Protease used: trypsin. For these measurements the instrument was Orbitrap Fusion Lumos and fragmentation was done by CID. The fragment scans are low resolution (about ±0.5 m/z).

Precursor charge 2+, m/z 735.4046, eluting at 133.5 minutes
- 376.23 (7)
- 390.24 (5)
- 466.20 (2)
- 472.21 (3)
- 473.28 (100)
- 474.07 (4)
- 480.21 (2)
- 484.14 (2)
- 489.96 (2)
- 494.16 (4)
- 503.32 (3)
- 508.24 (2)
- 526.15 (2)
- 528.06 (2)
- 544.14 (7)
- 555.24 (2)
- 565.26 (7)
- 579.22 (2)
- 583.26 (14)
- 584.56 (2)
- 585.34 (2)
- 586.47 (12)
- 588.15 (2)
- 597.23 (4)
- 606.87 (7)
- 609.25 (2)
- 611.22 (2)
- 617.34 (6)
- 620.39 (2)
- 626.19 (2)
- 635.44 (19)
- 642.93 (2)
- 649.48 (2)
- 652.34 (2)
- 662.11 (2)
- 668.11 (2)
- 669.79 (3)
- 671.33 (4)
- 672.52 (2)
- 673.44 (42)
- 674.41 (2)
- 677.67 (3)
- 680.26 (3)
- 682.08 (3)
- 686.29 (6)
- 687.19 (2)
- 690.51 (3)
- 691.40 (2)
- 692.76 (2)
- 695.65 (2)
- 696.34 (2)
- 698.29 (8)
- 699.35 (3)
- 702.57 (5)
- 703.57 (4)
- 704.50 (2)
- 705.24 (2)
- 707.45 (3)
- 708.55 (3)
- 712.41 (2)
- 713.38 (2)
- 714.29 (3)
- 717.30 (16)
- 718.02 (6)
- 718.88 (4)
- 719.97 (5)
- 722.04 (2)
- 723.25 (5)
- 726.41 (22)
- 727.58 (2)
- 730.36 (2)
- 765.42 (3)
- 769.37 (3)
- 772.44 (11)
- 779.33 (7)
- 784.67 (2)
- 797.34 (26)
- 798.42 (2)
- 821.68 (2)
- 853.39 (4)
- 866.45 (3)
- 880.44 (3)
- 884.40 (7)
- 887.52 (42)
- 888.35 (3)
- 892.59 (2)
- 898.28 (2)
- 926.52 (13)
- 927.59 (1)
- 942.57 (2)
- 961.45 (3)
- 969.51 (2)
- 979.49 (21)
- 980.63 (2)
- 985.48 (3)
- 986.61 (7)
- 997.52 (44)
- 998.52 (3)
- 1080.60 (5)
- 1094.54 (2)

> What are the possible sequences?
1) AEGPEVDVSLPK(+229.16)	confident, 99%

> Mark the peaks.
376.23 [y1], 473.28 [y2], 484.14 [b5], 565.26 [b6-H2O], 583.26 [b6], 586.47 [y3], 635.44 [y10^2+], 673.44 [y4], 674.41 [y4 iso1], 680.26 [b7-H2O], 698.29 [b7], 699.35 [b7 iso1], 726.41 [prec-H2O^2+], 772.44 [y5], 779.33 [b8-H2O], 797.34 [b8], 798.42 [b8 iso1], 866.45 [b9-H2O], 884.40 [b9], 887.52 [y6], 888.35 [y6 iso1], 979.49 [b10-H2O], 980.63 [b10-H2O iso1], 986.61 [y7], 997.52 [b10], 998.52 [b10 iso1], 1094.54 [b11]

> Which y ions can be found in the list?
y1, y2, y3, y4, y5, y6, y7 and y10.